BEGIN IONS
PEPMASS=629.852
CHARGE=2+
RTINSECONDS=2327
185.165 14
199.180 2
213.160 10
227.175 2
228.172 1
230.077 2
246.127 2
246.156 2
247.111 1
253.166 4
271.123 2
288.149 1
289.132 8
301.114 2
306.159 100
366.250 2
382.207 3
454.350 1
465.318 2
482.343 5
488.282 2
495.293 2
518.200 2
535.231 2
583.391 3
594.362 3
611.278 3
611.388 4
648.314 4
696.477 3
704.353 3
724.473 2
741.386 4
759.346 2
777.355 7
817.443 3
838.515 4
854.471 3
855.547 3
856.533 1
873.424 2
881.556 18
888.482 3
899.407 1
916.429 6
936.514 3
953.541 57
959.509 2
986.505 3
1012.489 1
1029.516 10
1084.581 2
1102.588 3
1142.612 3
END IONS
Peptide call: VLLREINDMR
Confidence: near certain, 99%
Formula: C53H95N17O16S; Calculated monoisotopic mass: 1257.6863 Da; Explained intensity: 77%; Bond coverage: 7 of 9; Taxon: Leishmania mexicana; Observed mass: 1257.689 Da
Matched peaks:
* 306.159 = y2
* 535.231 = y4
* 648.314 = y5
* 777.355 = y6
* 213.160 = b2
* 482.343 = b4
* 611.388 = b5
* 724.473 = b6
* 838.515 = b7
* 953.541 = b8
* 1084.581 = b9
* 288.149 = y2-H2O
* 289.132 = y2-NH3
* 518.200 = y4-NH3
* 759.346 = y6-H2O
* 916.429 = y7-NH3
* 1029.516 = y8-NH3
* 465.318 = b4-NH3
* 594.362 = b5-NH3
* 936.514 = b8-NH3
* 185.165 = a2
* 454.350 = a4
* 583.391 = a5
* 696.477 = a6
* 199.180 = int LL-CO
* 227.175 = int LL
* 230.077 = int ND
Likely interfering peptide: ADNAALTDLEAR/2 at m/z 630.32, with y2 246.156, b3 301.114, y4 488.282, y6 704.353, y7 817.443, y8 888.482, y9 959.509

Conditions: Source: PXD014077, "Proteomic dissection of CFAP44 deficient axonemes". This sample is of Leishmania mexicana MHOM/GT/2001/U1103 origin. The sample: strain: MHOM/GT/2001/U1103 Cas9 T7; material: flagellar skeletons (axonemes) of promastigotes; genotype: parental (Cas9 T7); extract: detergent- and salt-insoluble flagellar skeleton fraction. The proteins were cleaved with trypsin. The instrument was Q Exactive, and the fragmentation method was HCD.